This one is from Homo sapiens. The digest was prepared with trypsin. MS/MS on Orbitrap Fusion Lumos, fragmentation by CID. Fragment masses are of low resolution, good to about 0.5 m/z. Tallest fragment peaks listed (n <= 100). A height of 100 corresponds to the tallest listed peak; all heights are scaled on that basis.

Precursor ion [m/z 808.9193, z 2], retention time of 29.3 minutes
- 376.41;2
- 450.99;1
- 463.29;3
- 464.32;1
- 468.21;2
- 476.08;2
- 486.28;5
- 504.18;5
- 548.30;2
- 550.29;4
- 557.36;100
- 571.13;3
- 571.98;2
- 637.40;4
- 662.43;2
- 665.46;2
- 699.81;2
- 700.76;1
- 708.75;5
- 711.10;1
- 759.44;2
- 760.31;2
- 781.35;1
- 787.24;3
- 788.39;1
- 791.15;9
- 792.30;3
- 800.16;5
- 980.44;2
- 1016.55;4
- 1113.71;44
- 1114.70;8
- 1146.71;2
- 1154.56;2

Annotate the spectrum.
| m/z | ion |
|---|---|
| 557.36 | y9 2+ |
| 1113.71 | y9 |
| 1114.70 | y9 iso1 |
| 504.18 | b5 |
| 486.28 | b5-H2O |
| 1016.55 | y8 |
| 637.40 | y4 |
| 550.29 | y3 |
| 463.29 | y2 |
| 1154.56 | b12 |
| 548.30 | y9-H2O 2+ |
| 759.44 | y13 2+ |
| 980.44 | b10 |
| 464.32 | y2 iso1 |

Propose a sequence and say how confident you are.
VTSSEPPNPASSSK(tmt) (almost certain)

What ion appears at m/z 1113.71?
You are looking at y9 at m/z 1113.71, which corresponds to the last 9 residues (PPNPASSSK), charge 1+.

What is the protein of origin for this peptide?
UBX domain-containing protein 4 (UBXN4, Q92575), residues 446 to 459.

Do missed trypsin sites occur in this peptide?
No, none.